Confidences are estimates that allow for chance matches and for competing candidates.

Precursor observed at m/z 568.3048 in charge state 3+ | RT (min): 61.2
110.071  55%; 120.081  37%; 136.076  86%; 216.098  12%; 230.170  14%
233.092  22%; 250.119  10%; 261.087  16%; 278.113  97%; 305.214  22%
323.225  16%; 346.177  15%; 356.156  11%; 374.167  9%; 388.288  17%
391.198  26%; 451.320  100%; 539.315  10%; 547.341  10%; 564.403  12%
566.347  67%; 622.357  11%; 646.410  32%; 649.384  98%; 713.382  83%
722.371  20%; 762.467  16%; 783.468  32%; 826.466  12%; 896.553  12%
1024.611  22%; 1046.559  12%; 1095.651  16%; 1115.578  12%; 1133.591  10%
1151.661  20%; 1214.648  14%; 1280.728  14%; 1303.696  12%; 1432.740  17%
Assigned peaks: Y immonium 136.076; internal TN 216.098; a2 250.119; b2-NH3 261.087; b2 278.113; tag ion 305.214; b3-NH3 374.167; b3 391.198; y1 451.320; y2 566.347; y3-CH4SO 649.384; y3 713.382; y4-CH4SO 762.467; y4 826.466
First choice: YNILGTNTIM[Oxidation]DK[TMTpro]
Estimated probability: 99%
Theoretical neutral mass: 1701.8932 Da | Explained intensity: 58% | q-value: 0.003 | Organism: Rattus norvegicus | Residues whose order the peaks leave open: Y1-N2, L4-T8

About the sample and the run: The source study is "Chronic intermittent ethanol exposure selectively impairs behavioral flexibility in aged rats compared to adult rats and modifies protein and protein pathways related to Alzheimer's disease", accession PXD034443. Source organism: Rattus norvegicus. The sample: material: hippocampus; time: young adult (8 weeks old at start); tmt mix: ethanol gavage and water gavage rats; fraction: 24. The protease used was trypsin. Acquisition was done on Q Exactive HF.